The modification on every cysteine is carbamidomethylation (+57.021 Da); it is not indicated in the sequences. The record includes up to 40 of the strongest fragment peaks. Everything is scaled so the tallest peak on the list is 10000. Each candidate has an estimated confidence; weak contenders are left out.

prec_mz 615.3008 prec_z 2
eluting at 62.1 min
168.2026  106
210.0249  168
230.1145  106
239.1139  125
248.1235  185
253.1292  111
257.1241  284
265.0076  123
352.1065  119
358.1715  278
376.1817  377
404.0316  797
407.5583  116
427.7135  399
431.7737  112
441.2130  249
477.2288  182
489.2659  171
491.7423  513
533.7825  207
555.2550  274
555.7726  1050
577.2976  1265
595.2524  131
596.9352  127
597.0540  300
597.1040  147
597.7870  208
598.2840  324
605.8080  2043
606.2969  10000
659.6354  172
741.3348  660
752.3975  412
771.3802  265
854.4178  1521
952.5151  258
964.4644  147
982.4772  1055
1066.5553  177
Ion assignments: nothing assigned
Best candidate: unassigned

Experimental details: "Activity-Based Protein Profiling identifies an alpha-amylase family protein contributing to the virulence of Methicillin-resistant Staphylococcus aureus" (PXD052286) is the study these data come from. Sample: Staphylococcus aureus. Sample conditions: strain: USA300 JE2; material: cells; medium: tryptic soy agar with 100 mM MgCl2; time: 24 h growth; extract: streptavidin enrichment of probe-labelled proteins. Protease used: trypsin. The fragmentation method was CID, and the measurements were made on LTQ Orbitrap.